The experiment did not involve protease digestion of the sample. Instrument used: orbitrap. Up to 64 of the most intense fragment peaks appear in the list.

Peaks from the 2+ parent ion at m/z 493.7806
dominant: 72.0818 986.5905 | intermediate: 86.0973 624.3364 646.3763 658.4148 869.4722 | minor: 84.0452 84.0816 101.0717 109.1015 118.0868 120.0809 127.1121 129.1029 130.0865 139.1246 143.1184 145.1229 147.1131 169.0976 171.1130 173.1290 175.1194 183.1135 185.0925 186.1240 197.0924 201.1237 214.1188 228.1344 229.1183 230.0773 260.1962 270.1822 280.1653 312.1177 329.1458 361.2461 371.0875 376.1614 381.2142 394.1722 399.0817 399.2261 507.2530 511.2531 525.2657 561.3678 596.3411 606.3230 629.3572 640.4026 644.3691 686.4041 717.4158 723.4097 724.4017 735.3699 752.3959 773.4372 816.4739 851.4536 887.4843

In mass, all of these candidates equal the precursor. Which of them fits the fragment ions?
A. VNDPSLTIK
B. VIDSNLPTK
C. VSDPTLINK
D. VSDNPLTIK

VNDPSLTIK, choice A. b and y ion matches: 8 for A, 2 for B, 2 for C and 4 for D.

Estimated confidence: 0.99
Fragment matches: y1 = 147.11, y2 = 260.20, y3 = 361.25, y6 = 658.41, y7 = 773.44, y8 = 887.48, b2 = 214.12, b3 = 329.15, y1-18 = 129.10, y1-17 = 130.09, y6-18 = 640.40, y8-18 = 869.47, b2-17 = 197.09, b3-17 = 312.12, a2 = 186.12, int SL-28 = 173.13, int SL-18 = 183.11, int PS = 185.09, int SL = 201.12, int ND = 230.08, int PSLT = 399.23, Imm-V = 72.08, Imm-K-17 = 84.08, Imm-L/I = 86.10